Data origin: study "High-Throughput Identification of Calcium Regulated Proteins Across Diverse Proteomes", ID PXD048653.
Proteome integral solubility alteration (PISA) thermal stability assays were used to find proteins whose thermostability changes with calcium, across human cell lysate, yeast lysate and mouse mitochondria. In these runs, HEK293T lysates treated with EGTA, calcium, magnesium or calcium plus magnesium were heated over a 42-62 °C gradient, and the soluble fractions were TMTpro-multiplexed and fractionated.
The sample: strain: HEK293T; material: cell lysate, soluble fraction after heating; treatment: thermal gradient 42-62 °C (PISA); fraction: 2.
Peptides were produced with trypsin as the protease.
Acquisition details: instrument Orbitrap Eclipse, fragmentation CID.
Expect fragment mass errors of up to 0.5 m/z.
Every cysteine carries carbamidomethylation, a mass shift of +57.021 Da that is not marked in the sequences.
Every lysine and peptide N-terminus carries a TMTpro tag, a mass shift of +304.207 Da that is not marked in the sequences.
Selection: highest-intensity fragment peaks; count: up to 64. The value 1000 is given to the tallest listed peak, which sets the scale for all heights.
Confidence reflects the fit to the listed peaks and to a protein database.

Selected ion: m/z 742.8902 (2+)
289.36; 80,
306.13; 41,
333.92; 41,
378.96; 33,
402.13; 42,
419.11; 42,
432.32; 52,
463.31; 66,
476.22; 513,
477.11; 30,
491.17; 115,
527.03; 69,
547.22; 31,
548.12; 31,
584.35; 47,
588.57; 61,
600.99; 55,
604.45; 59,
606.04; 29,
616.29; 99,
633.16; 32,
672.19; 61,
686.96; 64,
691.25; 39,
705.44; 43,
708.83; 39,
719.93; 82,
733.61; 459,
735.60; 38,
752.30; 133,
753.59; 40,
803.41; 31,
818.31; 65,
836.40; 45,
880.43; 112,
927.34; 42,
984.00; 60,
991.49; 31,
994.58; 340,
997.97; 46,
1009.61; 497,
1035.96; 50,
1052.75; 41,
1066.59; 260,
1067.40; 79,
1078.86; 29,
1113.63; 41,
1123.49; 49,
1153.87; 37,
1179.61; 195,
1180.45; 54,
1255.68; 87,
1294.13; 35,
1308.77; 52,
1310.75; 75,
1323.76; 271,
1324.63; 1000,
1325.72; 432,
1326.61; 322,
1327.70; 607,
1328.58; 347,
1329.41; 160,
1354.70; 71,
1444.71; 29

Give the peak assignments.
306.13 y2
476.22 y4
752.30 y6
880.43 b5
1009.61 b6
1179.61 b8
1310.75 b9
616.29 b3-H2O
991.49 b6-H2O
705.44 a4
477.11 y4 13C
1180.45 b8 13C

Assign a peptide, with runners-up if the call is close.
EEAVFEAVMR
Probability correct: 90%

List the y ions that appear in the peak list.
y2, y4 and y6.

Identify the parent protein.
Kelch-like protein 40 (KLHL40, Q2TBA0), residues 191 to 200.